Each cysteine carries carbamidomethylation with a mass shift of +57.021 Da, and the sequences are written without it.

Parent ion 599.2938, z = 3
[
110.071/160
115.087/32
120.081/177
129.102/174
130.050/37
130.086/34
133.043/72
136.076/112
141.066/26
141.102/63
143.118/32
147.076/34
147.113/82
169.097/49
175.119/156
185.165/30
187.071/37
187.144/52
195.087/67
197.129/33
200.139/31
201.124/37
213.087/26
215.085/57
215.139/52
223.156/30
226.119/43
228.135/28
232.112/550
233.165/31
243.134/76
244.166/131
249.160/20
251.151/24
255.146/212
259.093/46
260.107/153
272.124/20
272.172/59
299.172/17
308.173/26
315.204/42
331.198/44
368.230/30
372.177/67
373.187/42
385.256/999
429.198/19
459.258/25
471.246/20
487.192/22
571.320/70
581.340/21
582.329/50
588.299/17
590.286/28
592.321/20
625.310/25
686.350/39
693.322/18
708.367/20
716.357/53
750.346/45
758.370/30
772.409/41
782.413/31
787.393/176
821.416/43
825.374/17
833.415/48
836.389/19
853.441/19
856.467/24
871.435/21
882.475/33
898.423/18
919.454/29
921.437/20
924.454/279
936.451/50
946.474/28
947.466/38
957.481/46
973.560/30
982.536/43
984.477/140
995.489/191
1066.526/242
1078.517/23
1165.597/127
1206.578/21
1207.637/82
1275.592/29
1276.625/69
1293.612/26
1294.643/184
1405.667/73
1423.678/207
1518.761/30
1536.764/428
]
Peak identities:
ion	m/z
a2	232.112
y14	1536.764
y8	924.454
y10	1066.526
y13	1423.678
y9	995.489
y12	1294.643
y7	787.393
y1-18	129.102
Imm-H	110.071
b2	260.107
y2	244.166
y11	1165.597
y1	147.113
internal LE	243.134
y13-18	1405.667
a1	133.043
y12-18	1276.625
internal LEE	372.177
y6	716.357
internal LE-28	215.139
internal EE	259.093
y3	331.198
b3	373.187
y1-17	130.086
y14-18	1518.761
y4	459.258
internal VLEE	471.246
internal EEVA	429.198
b15^2	825.374
y5	588.299
Top candidate: CVLEEVAAHAQEQSPK, 0.99
Calculated mass: 1794.8570 Da
Precursor mass error: +1.4 ppm
Share of listed intensity explained: 49%
Bonds covered: 14 of 15
Precursor neutral mass: 1794.860 Da
Order not fixed by the main ion series: C1-V2

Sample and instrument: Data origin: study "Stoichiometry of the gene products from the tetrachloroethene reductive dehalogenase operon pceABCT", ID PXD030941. Digestion protease: trypsin. Tandem mass spectra were obtained on Orbitrap Exploris 480.